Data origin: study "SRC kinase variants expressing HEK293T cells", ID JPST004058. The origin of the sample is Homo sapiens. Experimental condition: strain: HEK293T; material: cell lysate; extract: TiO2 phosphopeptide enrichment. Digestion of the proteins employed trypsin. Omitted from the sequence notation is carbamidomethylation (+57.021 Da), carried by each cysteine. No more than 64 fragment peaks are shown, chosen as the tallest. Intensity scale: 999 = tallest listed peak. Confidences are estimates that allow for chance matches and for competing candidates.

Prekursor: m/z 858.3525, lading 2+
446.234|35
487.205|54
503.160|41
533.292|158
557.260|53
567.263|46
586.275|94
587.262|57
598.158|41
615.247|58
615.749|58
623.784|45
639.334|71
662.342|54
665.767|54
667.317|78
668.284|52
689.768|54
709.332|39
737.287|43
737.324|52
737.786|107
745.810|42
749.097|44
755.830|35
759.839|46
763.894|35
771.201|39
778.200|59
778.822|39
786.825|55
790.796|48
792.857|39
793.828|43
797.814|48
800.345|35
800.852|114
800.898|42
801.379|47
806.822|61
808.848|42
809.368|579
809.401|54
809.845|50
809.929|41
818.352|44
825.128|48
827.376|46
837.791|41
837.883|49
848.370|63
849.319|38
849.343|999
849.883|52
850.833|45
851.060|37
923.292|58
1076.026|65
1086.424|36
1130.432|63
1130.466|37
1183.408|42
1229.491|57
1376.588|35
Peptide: EIEDVGS(ph)DEEEEKK, secure, 99%
Precursor mass error: +4.8 ppm
Share of listed intensity explained: 49%
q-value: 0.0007
Termini: one end was not made by the enzyme
Annotation:
446.234|35 = ?
487.205|54 = b4+
503.160|41 = DEEE internal
533.292|158 = y4+
557.260|53 = ?
567.263|46 = ?
586.275|94 = b5+
587.262|57 = ?
598.158|41 = ?
615.247|58 = y10++
615.749|58 = y10++ isotope
623.784|45 = y11-H3PO4++
639.334|71 = ?
662.342|54 = y5+
665.767|54 = ?
667.317|78 = ?
668.284|52 = ?
689.768|54 = ?
709.332|39 = ?
737.287|43 = y12++
737.324|52 = ?
737.786|107 = ?
745.810|42 = ?
749.097|44 = ?
755.830|35 = ?
759.839|46 = ?
763.894|35 = ?
771.201|39 = ?
778.200|59 = ?
778.822|39 = ?
786.825|55 = ?
790.796|48 = ?
792.857|39 = ?
793.828|43 = y13++
797.814|48 = ?
800.345|35 = ?
800.852|114 = ?
800.898|42 = ?
801.379|47 = ?
806.822|61 = ?
808.848|42 = ?
809.368|579 = parent-H3PO4++
809.401|54 = ?
809.845|50 = ?
809.929|41 = ?
818.352|44 = ?
825.128|48 = ?
827.376|46 = ?
837.791|41 = ?
837.883|49 = ?
848.370|63 = ?
849.319|38 = ?
849.343|999 = parent-H2O++
849.883|52 = ?
850.833|45 = ?
851.060|37 = ?
923.292|58 = ?
1076.026|65 = ?
1086.424|36 = ?
1130.432|63 = y9+
1130.466|37 = ?
1183.408|42 = b10+
1229.491|57 = y10+
1376.588|35 = ?